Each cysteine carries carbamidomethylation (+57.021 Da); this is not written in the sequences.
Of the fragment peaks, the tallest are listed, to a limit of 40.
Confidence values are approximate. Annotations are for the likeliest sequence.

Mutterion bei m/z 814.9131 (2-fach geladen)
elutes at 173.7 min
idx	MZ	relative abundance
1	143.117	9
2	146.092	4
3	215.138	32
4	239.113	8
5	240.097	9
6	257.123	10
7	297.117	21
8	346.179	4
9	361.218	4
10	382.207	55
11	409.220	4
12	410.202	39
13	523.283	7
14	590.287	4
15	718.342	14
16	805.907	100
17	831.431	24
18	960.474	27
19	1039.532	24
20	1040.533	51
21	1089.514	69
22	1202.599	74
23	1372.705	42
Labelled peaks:
- b2-H2O+, 239.11
- b2-NH3+, 240.10
- b2+, 257.12
- b3-NH3+, 297.12
- y3+, 361.22
- b4-H2O+, 409.22
- b4-NH3+, 410.20
- b5-NH3+, 523.28
- y5+, 590.29
- y6+, 718.34
- p-H2O++, 805.91
- y7+, 831.43
- y8+, 960.47
- b9+, 1039.53
- y9+, 1089.51
- y10+, 1202.60
- y12+, 1372.71
Best candidate: QQGIIEELQNDVSR, firm
Formula: C67H113N21O26
Monoisotopic mass: 1627.8166 Da
Precursor mass error: -3.0 ppm
Intensity explained: 76%
Protein's organism: Pseudomonas putida

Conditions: The sample is from Pseudomonas putida KT2440. Conditions of this sample: strain: PaW85 (KT2440 isogenic); material: whole cells; genotype: rluA deletion; medium: M9 glucose + casamino acids; time: mid-log phase. The enzyme used for digestion was trypsin. Data were collected on LTQ Orbitrap XL.